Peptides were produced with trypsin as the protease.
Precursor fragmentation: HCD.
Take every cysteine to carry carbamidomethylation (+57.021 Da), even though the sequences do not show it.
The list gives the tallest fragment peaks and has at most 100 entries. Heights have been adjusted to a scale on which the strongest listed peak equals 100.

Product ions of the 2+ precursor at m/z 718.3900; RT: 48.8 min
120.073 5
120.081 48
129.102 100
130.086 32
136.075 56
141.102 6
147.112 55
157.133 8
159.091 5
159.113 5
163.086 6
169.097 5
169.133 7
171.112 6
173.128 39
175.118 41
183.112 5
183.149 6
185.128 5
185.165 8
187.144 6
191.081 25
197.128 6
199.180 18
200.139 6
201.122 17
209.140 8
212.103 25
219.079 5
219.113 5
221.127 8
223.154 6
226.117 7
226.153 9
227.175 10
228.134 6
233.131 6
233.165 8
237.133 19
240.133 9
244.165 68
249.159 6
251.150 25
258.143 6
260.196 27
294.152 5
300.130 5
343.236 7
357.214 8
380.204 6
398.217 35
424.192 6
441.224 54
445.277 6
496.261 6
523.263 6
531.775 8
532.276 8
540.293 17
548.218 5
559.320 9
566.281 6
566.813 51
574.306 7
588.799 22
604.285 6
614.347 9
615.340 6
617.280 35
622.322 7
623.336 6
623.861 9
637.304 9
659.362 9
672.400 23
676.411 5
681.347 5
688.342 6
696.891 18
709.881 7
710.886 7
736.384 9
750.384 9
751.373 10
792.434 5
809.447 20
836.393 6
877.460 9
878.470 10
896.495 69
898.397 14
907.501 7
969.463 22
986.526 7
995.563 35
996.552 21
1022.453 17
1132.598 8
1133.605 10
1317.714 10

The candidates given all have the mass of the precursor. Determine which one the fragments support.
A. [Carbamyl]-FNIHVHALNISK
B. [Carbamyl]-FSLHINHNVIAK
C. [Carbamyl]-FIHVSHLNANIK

[Carbamyl]-FIHVSHLNANIK, listed as C. Matching b and y ions: 2 for A, 2 for B and 15 for C.

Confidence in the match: 99%
Assigned peaks: 147.11 = y1; 260.20 = y2; 445.28 = y4; 559.32 = y5; 672.40 = y6; 896.50 = y8; 995.56 = y9; 566.81 = y10++; 191.08 = b1; 441.22 = b3; 540.29 = b4; 877.46 = b7; 496.26 = b8++; 531.78 = b9++; 588.80 = b10++; 129.10 = y1-H2O; 130.09 = y1-NH3; 357.21 = y3-NH3; 792.43 = y7-NH3; 614.35 = y11-H2O++; 523.26 = b9-NH3++; 163.09 = a1; 709.88 = precursor-NH3++; 300.13 = internal NAN; 120.08 = imm. F; 532.28 = b9++ isotope; 878.47 = b7 isotope